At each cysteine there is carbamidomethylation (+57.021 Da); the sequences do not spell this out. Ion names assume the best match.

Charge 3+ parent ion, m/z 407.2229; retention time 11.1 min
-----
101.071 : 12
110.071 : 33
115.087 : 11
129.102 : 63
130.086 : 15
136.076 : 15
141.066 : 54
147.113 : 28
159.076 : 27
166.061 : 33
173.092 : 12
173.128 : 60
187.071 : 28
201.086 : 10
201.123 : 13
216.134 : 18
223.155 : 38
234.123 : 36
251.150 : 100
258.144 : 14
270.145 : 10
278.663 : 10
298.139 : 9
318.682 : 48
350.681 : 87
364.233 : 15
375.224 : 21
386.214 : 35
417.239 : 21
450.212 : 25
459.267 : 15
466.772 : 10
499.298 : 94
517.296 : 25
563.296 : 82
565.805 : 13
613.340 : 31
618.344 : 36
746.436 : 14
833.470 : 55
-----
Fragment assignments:
y1: 147.11
y4: 517.30
y5: 618.34
y6: 746.44
y7: 833.47
y7++: 417.24
y8++: 466.77
b2: 187.07
y1-H2O: 129.10
y1-NH3: 130.09
y2-NH3: 258.14
y10-H2O++: 565.81
a2: 159.08
imm. Q: 101.07
Suggested sequence: ADTVSKTELQK
Chance of being right: 0.99
Molecular formula: C51H90N14O20; Explained intensity: 28%; Cleavages seen: 7 of 10; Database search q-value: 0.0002; Protein: Septin-10 (SEPTIN10, Q9P0V9); Position in protein: 210-220; Order not fixed by the main ion series: A1-D2, E8-Q10

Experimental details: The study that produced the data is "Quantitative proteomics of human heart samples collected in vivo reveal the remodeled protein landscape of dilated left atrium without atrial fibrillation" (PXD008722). The sample analysed here came from Homo sapiens. Experimental condition: material: right atrium biopsy; clinical group: mitral valve regurgitation; fraction: 9. The enzyme used for digestion was trypsin. Instrument: Q Exactive, HCD.